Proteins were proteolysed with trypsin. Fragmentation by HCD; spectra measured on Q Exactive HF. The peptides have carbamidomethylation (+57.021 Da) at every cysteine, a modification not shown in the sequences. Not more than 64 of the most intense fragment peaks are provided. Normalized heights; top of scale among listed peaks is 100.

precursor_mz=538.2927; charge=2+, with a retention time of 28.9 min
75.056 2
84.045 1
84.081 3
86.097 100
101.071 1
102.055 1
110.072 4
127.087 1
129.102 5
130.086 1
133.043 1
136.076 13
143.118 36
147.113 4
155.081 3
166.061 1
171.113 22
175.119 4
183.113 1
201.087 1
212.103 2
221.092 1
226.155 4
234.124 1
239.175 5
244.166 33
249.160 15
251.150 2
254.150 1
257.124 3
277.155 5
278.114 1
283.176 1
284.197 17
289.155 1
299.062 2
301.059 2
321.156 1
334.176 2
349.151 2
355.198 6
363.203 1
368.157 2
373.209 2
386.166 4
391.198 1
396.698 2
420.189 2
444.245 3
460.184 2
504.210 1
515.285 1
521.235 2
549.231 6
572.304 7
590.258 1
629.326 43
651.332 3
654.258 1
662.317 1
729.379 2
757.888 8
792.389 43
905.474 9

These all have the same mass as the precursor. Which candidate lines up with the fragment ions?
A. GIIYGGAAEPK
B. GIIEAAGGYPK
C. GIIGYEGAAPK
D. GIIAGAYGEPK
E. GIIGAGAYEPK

A, that is, GIIYGGAAEPK. Matched ions (b and y): 12 for A, 7 for B, 8 for C, 8 for D and 8 for E.

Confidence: high, 99%
Fragment ions:
Imm-E-H2O	84.045
Imm-K-NH3	84.081
Imm-L/I	86.097
Imm-E	102.055
y1-H2O	129.102
y1-NH3	130.086
Imm-Y	136.076
a2	143.118
y1	147.113
b2	171.113
internal AE	201.087
internal YG	221.092
y2-H2O	226.155
y2	244.166
internal IY-CO	249.160
internal GGAA	257.124
internal IY	277.155
internal YGG	278.114
b3	284.197
internal IYG	334.176
internal YGGA	349.151
y3-H2O	355.198
y3	373.209
internal IYGG	391.198
y8(2+)	396.698
y4	444.245
y5	515.285
y6	572.304
y7	629.326
y8	792.389
y9	905.474